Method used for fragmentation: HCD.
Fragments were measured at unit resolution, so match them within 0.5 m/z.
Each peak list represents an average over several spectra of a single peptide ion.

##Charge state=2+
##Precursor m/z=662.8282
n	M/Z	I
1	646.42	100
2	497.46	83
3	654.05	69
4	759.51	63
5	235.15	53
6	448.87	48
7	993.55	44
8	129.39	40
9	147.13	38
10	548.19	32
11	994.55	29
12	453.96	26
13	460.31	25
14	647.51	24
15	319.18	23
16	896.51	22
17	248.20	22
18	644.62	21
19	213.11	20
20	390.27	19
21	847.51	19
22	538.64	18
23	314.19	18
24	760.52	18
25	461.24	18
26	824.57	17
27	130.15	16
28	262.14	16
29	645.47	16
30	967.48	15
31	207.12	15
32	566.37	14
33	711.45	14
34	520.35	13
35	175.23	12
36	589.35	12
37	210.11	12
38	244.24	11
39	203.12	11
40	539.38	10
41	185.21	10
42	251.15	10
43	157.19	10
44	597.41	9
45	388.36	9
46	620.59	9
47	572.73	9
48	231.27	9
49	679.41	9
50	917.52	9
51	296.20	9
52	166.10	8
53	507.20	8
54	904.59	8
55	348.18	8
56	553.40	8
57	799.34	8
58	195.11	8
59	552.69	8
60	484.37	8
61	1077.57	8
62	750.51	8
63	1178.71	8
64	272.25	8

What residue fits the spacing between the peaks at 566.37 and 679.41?
The match is leucine or isoleucine (L/I): gap 113.04, residue mass 113.08.

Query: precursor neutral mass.
The calculation (m/z − 1.00728) × 2 returns 1323.642 Da.

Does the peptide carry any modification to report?
No modifications to list.

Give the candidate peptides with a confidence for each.
ETTPHLGGAAAGDK (secure, 99%)

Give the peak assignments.
  646.42 y8
  497.46 y11++
  654.05 precursor-H2O++
  759.51 y9
  448.87 y10++
  993.55 y11
  147.13 y1
  548.19 b5-H2O or y12++
  994.55 y11 13C
  647.51 y8 13C
  319.18 y3
  896.51 y10
  213.11 b2-H2O
  390.27 y4
  314.19 b3-H2O
  760.52 y9 13C
  461.24 y5
  262.14 y2
  566.37 b5
  589.35 y7
  203.12 a2
  231.27 b2
  679.41 b6
  917.52 b10-H2O
  1077.57 y12-NH3

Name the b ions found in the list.
b2, b5 and b6.